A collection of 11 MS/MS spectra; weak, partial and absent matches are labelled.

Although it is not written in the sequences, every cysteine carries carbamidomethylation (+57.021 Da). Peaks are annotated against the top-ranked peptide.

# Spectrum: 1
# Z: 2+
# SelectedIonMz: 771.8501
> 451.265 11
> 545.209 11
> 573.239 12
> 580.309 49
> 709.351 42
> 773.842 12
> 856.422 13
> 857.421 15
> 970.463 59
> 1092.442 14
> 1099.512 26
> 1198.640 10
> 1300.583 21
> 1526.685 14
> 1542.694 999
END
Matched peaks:
| m/z | ion |
|---|---|
| 451.265 | y3 |
| 580.309 | y4 |
| 709.351 | y5 |
| 856.422 | y6 |
| 970.463 | y7 |
| 1099.512 | y8 |
| 573.239 | b5 |
| 1092.442 | b9 |
| 1542.694 | precursor |
Assignment: M[+15.9949]LS[-18.0106]NENFEEYLR
Confidence: toss-up
Neutral mass: 1541.686 Da

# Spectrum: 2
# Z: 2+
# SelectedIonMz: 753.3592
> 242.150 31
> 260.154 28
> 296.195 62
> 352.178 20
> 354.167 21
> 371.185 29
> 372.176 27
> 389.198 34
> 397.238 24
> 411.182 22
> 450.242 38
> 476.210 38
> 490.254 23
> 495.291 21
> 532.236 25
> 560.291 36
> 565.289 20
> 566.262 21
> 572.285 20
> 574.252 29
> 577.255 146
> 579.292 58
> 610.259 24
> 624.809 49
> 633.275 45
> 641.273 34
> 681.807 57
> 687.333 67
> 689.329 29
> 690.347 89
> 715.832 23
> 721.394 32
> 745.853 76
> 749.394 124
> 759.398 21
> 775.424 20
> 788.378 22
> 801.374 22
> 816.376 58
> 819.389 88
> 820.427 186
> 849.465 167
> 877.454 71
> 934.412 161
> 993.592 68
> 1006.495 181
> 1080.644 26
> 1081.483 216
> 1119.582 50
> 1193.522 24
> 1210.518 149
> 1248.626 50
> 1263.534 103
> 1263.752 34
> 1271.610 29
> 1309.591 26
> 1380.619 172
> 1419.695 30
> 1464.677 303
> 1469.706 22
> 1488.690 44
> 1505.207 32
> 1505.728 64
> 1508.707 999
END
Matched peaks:
| m/z | ion |
|---|---|
| 476.210 | y4 |
| 577.255 | y5 |
| 690.347 | y6 |
| 819.389 | y7 |
| 934.412 | y8 |
| 1081.483 | y9 |
| 1210.518 | y10 |
| 1309.591 | y11 |
| 296.195 | b3 |
| 687.333 | b6 |
| 816.376 | b7 |
| 801.374 | y7-H2O |
| 532.236 | y9-H2O^2+ |
| 788.378 | a7 |
Assignment: [+26.0157]-LGVEFDEITADDR
Confidence: very likely
Calculated monoisotopic mass: 1504.7046 Da
Precursor error: -0.5 ppm
Protein match: Fatty acid-binding protein, adipocyte (Fabp4, P04117)
Residues: 67-79
Neutral mass: 1504.704 Da

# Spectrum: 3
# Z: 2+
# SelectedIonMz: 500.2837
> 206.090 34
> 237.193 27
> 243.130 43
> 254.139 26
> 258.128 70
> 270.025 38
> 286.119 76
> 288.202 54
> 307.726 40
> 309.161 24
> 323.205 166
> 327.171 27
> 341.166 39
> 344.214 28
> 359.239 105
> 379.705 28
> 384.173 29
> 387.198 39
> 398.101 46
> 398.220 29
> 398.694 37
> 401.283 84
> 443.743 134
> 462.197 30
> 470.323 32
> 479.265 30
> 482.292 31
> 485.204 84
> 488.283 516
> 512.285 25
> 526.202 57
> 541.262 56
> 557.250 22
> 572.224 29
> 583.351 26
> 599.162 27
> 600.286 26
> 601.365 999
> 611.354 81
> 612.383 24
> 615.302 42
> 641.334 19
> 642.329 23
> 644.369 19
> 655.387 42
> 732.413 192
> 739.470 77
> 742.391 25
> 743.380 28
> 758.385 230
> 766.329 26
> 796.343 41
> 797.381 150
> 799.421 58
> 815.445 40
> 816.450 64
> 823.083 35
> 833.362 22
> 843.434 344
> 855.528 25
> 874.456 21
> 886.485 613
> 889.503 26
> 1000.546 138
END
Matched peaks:
| m/z | ion |
|---|---|
| 288.202 | y2 |
| 359.239 | y3 |
| 488.283 | y4 |
| 601.365 | y5 |
| 732.413 | y6 |
| 815.445 | y7 |
| 886.485 | y8 |
| 443.743 | y8^2+ |
| 512.285 | b5 |
| 641.334 | b6 |
| 583.351 | y5-H2O |
Assignment: LAT[-18.0106]MLEALR
Confidence: very likely
Calculated monoisotopic mass: 998.5583 Da
Precursor error: -5.4 ppm
Protein match: Caveolae-associated protein 3 (Cavin3, Q91VJ2)
Residues: 32-40
Neutral mass: 998.553 Da

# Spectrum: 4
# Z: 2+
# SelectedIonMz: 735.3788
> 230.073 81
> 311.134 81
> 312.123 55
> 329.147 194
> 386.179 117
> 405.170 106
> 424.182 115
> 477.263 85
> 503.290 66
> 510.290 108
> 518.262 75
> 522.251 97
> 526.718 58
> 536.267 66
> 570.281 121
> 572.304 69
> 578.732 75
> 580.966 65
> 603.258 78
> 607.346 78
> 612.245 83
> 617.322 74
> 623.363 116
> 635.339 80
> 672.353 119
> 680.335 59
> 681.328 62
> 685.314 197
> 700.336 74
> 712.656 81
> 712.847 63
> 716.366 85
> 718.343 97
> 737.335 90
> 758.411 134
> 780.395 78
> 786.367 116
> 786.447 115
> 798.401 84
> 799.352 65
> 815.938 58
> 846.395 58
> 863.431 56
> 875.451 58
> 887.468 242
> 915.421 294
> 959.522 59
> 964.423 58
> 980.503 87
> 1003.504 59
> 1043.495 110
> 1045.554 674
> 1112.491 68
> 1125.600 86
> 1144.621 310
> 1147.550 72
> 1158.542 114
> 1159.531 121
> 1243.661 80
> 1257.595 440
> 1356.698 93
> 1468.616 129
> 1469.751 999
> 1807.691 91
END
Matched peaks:
| m/z | ion |
|---|---|
| 570.281 | y4 |
| 685.314 | y5 |
| 786.367 | y6 |
| 915.421 | y7 |
| 1043.495 | y8 |
| 522.251 | y8^2+ |
| 1158.542 | y9 |
| 1257.595 | y10 |
| 1159.531 | b10-NH3 |
| 1469.751 | precursor |
Assignment: LVVDKETDEFFK
Confidence: near certain
Calculated monoisotopic mass: 1468.7450 Da
Precursor error: -1.3 ppm
Protein match: Na(+)/H(+) exchange regulatory cofactor NHE-RF1 (Nherf1, P70441)
Residues: 224-235
Neutral mass: 1468.743 Da

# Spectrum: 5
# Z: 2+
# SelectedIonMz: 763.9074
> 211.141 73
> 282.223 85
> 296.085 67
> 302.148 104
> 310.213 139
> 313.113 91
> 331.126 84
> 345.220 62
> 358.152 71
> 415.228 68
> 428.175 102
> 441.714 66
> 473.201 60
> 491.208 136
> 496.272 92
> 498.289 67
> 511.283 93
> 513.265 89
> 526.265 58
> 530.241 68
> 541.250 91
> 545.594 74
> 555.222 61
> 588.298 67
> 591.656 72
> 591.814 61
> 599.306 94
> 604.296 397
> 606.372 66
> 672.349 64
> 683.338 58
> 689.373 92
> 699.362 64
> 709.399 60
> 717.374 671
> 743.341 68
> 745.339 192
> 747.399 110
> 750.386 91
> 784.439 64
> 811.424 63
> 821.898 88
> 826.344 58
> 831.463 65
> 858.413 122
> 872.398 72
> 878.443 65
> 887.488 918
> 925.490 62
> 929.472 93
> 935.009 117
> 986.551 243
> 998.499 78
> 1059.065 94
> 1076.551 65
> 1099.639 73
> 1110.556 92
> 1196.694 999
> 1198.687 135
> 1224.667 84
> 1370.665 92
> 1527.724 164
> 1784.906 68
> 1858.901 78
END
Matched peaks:
| m/z | ion |
|---|---|
| 491.208 | y5 |
| 604.296 | y6 |
| 717.374 | y7 |
| 887.488 | y9 |
| 986.551 | y10 |
| 1099.639 | y11 |
| 1196.694 | y12 |
| 331.126 | b3 |
| 428.175 | b4 |
| 473.201 | y5-H2O |
| 699.362 | y7-H2O |
| 313.113 | b3-H2O |
| 310.213 | internal PLV |
Assignment: NSEPLVGIILDN[+0.9840]GGK
Confidence: very likely
Calculated monoisotopic mass: 1525.7988 Da
Precursor error: +1.0 ppm
Protein match: Collagen alpha-1(XIV) chain (Col14a1, Q80X19)
Residues: 1313-1327
Neutral mass: 1525.800 Da

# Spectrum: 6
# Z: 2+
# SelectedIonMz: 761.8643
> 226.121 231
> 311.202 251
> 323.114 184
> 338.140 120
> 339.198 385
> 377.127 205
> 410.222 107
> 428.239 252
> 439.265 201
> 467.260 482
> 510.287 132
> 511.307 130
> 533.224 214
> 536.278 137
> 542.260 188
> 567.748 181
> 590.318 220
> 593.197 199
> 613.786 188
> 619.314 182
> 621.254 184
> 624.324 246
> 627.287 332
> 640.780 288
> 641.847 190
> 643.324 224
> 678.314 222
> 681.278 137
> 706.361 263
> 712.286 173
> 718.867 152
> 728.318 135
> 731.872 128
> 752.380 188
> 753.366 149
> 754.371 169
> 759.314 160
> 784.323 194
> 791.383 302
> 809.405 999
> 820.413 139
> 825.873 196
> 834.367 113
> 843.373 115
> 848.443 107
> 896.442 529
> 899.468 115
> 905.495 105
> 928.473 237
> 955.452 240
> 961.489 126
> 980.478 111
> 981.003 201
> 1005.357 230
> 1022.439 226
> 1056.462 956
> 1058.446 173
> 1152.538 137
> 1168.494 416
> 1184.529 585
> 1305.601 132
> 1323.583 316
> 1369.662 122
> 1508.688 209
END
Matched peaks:
| m/z | ion |
|---|---|
| 510.287 | y4 |
| 809.405 | y7 |
| 896.442 | y8 |
| 1056.462 | y9 |
| 1184.529 | y10 |
| 226.121 | b3 |
| 339.198 | b4 |
| 467.260 | b5 |
| 627.287 | b6 |
| 791.383 | y7-H2O |
| 439.265 | a5 |
Assignment: [+26.0157]-AGALQCSPSDVYTK
Confidence: toss-up
Neutral mass: 1521.714 Da

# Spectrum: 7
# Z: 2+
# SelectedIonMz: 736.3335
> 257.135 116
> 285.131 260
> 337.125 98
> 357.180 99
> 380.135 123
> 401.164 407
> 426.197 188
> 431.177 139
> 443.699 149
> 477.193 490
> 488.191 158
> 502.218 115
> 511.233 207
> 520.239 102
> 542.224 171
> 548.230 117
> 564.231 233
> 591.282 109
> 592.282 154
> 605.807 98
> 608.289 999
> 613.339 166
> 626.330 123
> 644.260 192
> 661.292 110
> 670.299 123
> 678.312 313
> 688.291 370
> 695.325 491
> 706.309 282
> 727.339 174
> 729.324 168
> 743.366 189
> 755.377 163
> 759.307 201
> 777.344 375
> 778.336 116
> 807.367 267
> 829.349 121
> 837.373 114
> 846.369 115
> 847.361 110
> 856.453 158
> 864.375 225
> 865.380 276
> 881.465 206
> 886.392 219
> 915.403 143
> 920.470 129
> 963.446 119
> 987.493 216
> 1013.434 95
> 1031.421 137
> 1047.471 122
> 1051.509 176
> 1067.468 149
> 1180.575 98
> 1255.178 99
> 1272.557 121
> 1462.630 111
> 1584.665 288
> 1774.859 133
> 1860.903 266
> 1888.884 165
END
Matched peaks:
| m/z | ion |
|---|---|
| 511.233 | y4 |
| 608.289 | y5 |
| 695.325 | y6 |
| 357.180 | b4 |
| 706.309 | b7 |
| 777.344 | b8 |
| 864.375 | b9 |
| 426.197 | b5-H2O |
| 688.291 | b7-H2O |
| 846.369 | b9-H2O |
| 678.312 | a7 |
| 727.339 | precursor-H2O^2+ |
| 401.164 | internal PTSD |
Assignment: ASPTSDFASPTYDL
Confidence: very likely
Calculated monoisotopic mass: 1470.6515 Da
Precursor error: +0.7 ppm
Protein match: CUB and zona pellucida-like domain-containing protein 1 (Cuzd1, P70412)
Residues: 444-457
Neutral mass: 1470.652 Da

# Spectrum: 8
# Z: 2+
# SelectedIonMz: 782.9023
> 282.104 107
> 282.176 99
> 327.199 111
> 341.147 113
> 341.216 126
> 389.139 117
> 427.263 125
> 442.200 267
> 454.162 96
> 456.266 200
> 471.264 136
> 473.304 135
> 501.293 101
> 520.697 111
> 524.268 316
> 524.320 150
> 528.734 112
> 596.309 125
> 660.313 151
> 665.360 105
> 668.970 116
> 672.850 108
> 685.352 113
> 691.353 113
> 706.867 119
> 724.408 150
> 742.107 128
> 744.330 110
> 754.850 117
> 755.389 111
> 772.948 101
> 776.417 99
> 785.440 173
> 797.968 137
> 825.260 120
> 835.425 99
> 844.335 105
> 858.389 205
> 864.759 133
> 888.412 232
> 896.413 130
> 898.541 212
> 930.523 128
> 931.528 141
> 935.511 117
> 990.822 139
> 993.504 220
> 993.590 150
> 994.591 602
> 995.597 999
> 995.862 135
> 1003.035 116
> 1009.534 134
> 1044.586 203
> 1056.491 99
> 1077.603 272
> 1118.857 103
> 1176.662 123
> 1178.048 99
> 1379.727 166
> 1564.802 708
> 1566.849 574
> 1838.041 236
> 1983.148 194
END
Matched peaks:
| m/z | ion |
|---|---|
| 473.304 | y4 |
| 930.523 | y8 |
| 1077.603 | y9 |
| 1176.662 | y10 |
| 389.139 | b3 |
| 1564.802 | precursor |
| 931.528 | y8 isotope |
Assignment: WN[+0.9840]SVFDQLTQVVK
Confidence: likely
Neutral mass: 1563.790 Da

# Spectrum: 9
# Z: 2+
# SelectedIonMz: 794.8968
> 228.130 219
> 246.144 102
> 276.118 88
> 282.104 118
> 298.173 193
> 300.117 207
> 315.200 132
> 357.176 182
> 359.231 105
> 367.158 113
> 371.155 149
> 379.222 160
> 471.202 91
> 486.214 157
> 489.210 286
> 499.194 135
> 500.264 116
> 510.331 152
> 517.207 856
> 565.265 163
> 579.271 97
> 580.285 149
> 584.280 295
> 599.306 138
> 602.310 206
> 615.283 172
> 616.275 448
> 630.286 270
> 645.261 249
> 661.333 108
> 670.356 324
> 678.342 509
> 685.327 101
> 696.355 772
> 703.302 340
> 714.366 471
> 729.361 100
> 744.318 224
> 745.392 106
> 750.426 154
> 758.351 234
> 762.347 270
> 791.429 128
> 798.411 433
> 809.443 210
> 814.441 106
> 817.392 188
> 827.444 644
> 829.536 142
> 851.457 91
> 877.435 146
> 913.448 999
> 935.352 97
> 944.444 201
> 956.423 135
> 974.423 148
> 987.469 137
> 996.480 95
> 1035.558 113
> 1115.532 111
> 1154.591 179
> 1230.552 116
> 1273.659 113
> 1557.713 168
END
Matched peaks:
| m/z | ion |
|---|---|
| 246.144 | y2 |
| 359.231 | y3 |
| 602.310 | y6 |
| 762.347 | y7 |
| 615.283 | b6 |
| 714.366 | b7 |
| 827.444 | b8 |
| 987.469 | b9 |
| 1115.532 | b11 |
| 1230.552 | b12 |
| 744.318 | y7-H2O |
| 300.117 | b3-H2O |
| 696.355 | b7-H2O |
| 809.443 | b8-H2O |
| 298.173 | internal PLS |
| 357.176 | internal DIQ |
| 670.356 | internal PLSVLC |
Assignment: DTTPLSVLCGADIQV
Confidence: very likely
Calculated monoisotopic mass: 1587.7814 Da
Precursor error: -1.5 ppm
Protein match: Collagen alpha-1(VI) chain (Col6a1, Q04857)
Residues: 736-750
Neutral mass: 1587.779 Da

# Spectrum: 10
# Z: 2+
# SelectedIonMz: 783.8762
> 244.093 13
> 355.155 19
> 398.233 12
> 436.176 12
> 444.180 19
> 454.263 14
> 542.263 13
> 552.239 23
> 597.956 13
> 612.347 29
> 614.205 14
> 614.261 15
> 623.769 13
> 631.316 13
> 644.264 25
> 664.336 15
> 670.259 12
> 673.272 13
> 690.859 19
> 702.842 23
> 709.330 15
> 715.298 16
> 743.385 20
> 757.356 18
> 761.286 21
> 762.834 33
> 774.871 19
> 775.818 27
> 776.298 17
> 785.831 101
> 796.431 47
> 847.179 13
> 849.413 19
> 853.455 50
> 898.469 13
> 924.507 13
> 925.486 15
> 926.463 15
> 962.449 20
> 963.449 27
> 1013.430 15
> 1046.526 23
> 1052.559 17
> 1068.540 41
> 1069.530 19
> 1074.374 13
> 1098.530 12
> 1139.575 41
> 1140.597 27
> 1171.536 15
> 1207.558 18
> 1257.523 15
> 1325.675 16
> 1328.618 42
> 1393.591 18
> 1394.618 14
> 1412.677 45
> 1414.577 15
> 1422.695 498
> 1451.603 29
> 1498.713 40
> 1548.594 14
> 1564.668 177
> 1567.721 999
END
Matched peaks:
| m/z | ion |
|---|---|
| 612.347 | y6 |
| 796.431 | y8 |
| 853.455 | y9 |
| 924.507 | y10 |
| 1068.540 | y12 |
| 1139.575 | y13 |
| 1422.695 | y16 |
| 702.842 | y16-H2O^2+ |
| 774.871 | precursor-H2O^2+ |
Assignment: GSPGEAGSAGP[+15.9949]AGPP[+15.9949]GLR
Confidence: long shot
Neutral mass: 1565.738 Da

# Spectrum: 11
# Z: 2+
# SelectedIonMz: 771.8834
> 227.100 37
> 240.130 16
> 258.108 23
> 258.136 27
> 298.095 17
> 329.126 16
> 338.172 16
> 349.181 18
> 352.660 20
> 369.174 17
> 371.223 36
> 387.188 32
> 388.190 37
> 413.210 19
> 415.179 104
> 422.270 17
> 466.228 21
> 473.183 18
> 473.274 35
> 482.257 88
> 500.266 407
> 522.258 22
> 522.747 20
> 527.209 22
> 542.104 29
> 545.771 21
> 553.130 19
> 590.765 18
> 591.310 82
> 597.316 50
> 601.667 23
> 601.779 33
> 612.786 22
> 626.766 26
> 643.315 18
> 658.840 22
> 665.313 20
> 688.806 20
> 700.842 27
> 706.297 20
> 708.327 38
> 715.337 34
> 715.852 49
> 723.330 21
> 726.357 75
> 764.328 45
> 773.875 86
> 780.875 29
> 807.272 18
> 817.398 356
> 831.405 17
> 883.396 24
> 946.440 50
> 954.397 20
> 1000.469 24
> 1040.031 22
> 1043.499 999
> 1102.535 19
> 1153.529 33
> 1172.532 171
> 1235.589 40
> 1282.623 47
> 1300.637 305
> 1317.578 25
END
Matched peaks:
| m/z | ion |
|---|---|
| 349.181 | y3 |
| 591.310 | y5 |
| 817.398 | y7 |
| 946.440 | y8 |
| 1043.499 | y9 |
| 522.258 | y9^2+ |
| 1172.532 | y10 |
| 1300.637 | y11 |
| 715.337 | y12^2+ |
| 371.223 | b3 |
| 500.266 | b4 |
| 597.316 | b5 |
| 726.357 | b6 |
| 1282.623 | y11-H2O |
| 482.257 | b4-H2O |
| 227.100 | internal EP |
Assignment: IEKEPEPELESSR
Confidence: near certain
Calculated monoisotopic mass: 1541.7573 Da
Precursor error: -3.3 ppm
Protein match: Sperm equatorial segment protein 1 (Spesp1, Q9D5A0)
Residues: 140-152
Neutral mass: 1541.752 Da

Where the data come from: Origin (species): Mus musculus. Enzyme used for proteolysis: trypsin. The measurements were made on timsTOF Pro. Fragment peaks have been charge-reduced to 1+ wherever their charge could be determined.